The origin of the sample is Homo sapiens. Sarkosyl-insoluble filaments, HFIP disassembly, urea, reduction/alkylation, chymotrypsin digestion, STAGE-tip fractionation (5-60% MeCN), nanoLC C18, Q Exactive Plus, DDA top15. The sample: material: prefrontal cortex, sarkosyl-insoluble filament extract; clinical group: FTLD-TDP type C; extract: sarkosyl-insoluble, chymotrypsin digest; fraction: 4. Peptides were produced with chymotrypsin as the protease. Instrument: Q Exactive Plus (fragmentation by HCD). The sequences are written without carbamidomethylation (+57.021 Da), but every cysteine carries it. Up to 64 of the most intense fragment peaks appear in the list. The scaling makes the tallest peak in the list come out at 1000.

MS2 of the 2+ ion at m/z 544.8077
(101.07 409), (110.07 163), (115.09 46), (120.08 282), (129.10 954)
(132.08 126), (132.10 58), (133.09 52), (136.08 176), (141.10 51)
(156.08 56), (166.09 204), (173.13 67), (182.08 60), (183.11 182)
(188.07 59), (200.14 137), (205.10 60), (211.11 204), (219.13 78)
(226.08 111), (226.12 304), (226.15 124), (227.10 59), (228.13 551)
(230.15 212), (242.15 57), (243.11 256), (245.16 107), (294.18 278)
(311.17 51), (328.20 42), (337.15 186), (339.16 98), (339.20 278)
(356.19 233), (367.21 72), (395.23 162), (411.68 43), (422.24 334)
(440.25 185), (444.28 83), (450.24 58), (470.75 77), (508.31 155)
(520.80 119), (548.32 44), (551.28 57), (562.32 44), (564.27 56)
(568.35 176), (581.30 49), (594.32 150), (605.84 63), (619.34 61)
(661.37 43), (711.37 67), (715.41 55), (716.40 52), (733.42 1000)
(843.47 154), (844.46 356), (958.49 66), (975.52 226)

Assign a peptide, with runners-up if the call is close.
INQPQLTKF
ID confidence: 99%

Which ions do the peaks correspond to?
y1 at 166.09, y2 at 294.18, y3 at 395.23, y4 at 508.31, y6 at 733.42, y6 2+ at 367.21, y8 at 975.52, b2 at 228.13, b3 at 356.19, b5 at 581.30, y5-NH3 at 619.34, y6-H2O at 715.41, y6-NH3 at 716.40, y7-H2O at 843.47, y7-NH3 at 844.46, y7-H2O 2+ at 422.24, y8-NH3 at 958.49, b2-NH3 at 211.11, b3-NH3 at 339.16, b5-NH3 at 564.27, a2 at 200.14, a3 at 328.20, int. QP at 226.12, int. TK at 230.15, int. QL at 242.15, int. NQ at 243.11, int. PQL at 339.20, int. PQLT at 440.25, int. PQLTK at 568.35, Q immonium at 101.07, F immonium at 120.08

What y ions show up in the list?
y1, y2, y3, y4, y6 and y8.

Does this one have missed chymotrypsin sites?
1 skipped, after L6.